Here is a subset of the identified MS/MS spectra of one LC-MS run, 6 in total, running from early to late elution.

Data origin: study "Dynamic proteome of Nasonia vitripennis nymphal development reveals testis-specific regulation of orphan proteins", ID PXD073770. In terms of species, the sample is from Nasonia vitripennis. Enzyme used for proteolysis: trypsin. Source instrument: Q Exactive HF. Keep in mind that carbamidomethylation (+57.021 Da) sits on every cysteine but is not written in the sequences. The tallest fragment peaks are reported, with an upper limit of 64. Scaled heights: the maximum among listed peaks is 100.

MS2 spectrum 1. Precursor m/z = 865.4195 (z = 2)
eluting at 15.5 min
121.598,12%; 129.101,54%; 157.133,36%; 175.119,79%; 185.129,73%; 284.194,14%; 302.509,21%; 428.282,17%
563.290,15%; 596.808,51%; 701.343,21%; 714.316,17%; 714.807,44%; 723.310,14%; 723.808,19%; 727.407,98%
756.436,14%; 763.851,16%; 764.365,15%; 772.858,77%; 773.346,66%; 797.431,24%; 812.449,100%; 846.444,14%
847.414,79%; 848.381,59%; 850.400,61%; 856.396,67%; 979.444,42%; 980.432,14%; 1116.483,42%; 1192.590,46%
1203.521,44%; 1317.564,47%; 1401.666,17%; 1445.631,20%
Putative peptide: AIVQNSHESAEMKER picked at isotope +1 98%
Modifications: none; Protein match: Talin-1 (A0A7M7H5R8)
Peak assignments:
157.133 → a2
175.119 → y1
185.129 → b2
284.194 → b3
563.290 → y4
714.316 → y12-18^2+
714.807 → y12-17^2+
723.310 → y12^2+
723.808 → y12^2+ 13C
763.851 → y13-18^2+
772.858 → y13^2+
850.400 → y7
856.396 → precursor-17^2+
979.444 → y8
1116.483 → y9
1203.521 → y10
1317.564 → y11
1445.631 → y12

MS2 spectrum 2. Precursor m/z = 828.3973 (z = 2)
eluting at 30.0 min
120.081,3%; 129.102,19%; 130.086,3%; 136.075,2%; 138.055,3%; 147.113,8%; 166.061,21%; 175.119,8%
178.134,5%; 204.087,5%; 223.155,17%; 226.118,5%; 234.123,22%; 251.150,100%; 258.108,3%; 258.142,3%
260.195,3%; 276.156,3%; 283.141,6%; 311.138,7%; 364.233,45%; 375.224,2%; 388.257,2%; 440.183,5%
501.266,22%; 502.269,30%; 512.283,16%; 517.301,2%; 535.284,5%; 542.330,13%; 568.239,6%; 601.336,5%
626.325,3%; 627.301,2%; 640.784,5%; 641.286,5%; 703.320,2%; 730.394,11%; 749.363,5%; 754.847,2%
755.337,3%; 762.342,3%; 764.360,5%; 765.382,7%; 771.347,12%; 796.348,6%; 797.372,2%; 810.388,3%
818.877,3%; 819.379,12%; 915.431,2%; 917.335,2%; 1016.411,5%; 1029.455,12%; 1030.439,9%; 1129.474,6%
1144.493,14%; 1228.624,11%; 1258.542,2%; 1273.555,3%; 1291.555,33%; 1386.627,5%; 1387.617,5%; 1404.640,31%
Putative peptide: LHIFDNNSSDHVEK picked at isotope +1 99%
Modifications: none; Protein match: Deacetylase sirtuin-type domain-containing protein (A0A7M7J8K6)
Peak assignments:
120.081 → imm(F)
129.102 → y1-18
130.086 → y1-17
147.113 → y1
223.155 → a2
251.150 → b2
258.142 → y2-18
276.156 → y2
364.233 → b3
375.224 → y3
512.283 → y4
626.325 → b5
627.301 → y5
640.784 → b11^2+
641.286 → b11^2+ 13C
754.847 → b13^2+
762.342 → y13-18^2+
771.347 → y13^2+
818.877 → precursor-18^2+
819.379 → precursor-17^2+
915.431 → y8
1029.455 → y9
1144.493 → y10
1273.555 → y11-18
1291.555 → y11
1386.627 → y12-18
1387.617 → y12-17
1404.640 → y12

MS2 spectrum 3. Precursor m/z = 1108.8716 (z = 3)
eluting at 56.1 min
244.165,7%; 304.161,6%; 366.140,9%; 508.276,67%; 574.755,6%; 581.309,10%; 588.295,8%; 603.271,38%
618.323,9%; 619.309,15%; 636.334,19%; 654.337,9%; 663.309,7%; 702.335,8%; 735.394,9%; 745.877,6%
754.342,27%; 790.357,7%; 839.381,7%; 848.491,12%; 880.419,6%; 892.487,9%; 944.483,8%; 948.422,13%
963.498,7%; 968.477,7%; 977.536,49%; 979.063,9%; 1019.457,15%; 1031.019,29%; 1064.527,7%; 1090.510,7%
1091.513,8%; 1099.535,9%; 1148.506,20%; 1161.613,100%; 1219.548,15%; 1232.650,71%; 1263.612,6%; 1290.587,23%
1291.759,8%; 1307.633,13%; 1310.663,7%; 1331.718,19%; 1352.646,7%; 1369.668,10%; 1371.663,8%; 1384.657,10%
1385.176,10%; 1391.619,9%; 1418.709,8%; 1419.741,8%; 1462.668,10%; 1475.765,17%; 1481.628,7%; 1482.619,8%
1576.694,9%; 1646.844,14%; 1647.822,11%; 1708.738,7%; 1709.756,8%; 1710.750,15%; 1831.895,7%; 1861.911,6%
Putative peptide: SGSKLDSDSAAEAATANTGNGSVAPTDLVQPTYK picked at isotope +1 90%; alternatively SGSKLDSDSAAEAATANTGN[+0.9840]GSVAPTDLVQPTYK 10%
Deamidation and a 13C precursor both add about 1 Da.
Modifications: none
Peak assignments, taking the likeliest candidate:
508.276 → y4
574.755 → b12^2+
581.309 → y10^2+
588.295 → b6
618.323 → y5-18
619.309 → y5-17
636.334 → y5
735.394 → y6
790.357 → b8
839.381 → b18^2+
848.491 → y7
948.422 → b10
963.498 → y8
1019.457 → b11
1148.506 → b12
1161.613 → y10
1219.548 → b13
1232.650 → y11
1290.587 → b14
1331.718 → y12
1391.619 → b15
1462.668 → b16
1475.765 → y14
1576.694 → b17
1646.844 → y16
1861.911 → y18

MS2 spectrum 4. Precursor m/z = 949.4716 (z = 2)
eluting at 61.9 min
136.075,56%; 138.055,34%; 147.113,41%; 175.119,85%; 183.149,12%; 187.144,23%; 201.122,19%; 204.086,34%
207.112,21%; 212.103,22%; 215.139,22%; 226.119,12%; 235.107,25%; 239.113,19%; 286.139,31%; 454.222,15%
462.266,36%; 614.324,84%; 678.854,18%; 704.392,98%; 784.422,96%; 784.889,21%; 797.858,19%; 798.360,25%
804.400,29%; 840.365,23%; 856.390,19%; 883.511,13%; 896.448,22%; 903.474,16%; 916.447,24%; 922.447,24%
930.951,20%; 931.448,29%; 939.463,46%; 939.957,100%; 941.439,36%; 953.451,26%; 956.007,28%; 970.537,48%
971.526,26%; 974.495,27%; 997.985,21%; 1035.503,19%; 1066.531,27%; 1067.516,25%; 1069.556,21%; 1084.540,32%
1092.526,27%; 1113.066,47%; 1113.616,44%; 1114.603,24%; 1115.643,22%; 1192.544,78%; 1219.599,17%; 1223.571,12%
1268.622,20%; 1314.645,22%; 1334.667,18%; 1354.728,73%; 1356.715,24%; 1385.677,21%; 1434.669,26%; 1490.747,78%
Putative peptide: FSGNRLECLDIESISR picked at isotope +2 90%
Modifications: only the fixed ones; Protein match: Uncharacterized protein (A0A7M7HDG4)
Peak assignments:
175.119 → y1
207.112 → a2
235.107 → b2
462.266 → y4
704.392 → y6
804.400 → b7
939.463 → precursor-18^2+
939.957 → precursor-17^2+
1092.526 → y9
1192.544 → b10
1334.667 → y11
1434.669 → b12
1490.747 → y12

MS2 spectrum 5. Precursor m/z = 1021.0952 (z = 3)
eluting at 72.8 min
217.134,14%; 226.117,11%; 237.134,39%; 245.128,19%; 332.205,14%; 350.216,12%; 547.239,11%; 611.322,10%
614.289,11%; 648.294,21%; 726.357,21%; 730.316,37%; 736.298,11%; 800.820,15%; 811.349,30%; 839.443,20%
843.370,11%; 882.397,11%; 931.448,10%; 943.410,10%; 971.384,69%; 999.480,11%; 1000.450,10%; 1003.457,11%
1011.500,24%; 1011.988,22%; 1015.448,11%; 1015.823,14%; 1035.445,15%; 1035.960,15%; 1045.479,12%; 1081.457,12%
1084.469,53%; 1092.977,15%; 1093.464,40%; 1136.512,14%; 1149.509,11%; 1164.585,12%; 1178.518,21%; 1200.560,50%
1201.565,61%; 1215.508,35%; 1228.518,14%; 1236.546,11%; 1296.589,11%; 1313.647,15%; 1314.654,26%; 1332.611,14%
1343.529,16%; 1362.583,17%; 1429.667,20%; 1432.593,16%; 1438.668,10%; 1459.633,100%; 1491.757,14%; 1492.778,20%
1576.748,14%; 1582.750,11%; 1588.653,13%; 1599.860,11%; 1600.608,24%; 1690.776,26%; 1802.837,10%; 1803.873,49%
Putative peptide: NKDDKSDDYFDQEPFMLCYTQEDR picked at isotope +2 99%
Modifications: only the fixed ones
Peak assignments:
226.117 → b2-17
547.239 → y4
648.294 → y5
730.316 → y11^2+
736.298 → b12^2+
800.820 → b13^2+
811.349 → y6
971.384 → y7
1081.457 → b9
1084.469 → y8
1215.508 → y9
1228.518 → b10
1343.529 → b11
1362.583 → y10
1459.633 → y11
1588.653 → y12
1600.608 → b13

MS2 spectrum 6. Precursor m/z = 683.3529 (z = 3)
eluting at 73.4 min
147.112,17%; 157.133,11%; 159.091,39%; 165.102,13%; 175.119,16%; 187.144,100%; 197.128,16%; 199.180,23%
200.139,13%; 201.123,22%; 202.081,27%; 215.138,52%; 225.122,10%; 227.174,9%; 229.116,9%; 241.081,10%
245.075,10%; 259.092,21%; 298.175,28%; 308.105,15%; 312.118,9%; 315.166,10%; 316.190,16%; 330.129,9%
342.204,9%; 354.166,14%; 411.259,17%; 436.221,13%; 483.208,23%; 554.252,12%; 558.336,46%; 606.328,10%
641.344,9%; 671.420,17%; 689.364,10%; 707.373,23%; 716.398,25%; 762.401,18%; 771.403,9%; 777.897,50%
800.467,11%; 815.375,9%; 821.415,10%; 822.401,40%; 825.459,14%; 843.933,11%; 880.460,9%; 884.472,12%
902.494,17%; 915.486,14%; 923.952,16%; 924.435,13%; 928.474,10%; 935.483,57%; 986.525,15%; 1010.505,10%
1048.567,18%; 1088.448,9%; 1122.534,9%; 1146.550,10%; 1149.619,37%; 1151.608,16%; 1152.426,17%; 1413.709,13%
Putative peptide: WTAFKGPICADEIGVNLR picked at isotope +1 99%
Modifications: only the fixed ones; Protein match: Neurexin-4 (A0A7M7Q7P0)
Peak assignments:
159.091 → imm(W)
175.119 → y1
558.336 → y5
671.420 → y6
762.401 → y14-18^2+
771.403 → y14^2+
800.467 → y7
880.460 → y16^2+
884.472 → b8-17
915.486 → y8
986.525 → y9
1146.550 → y10
1413.709 → y13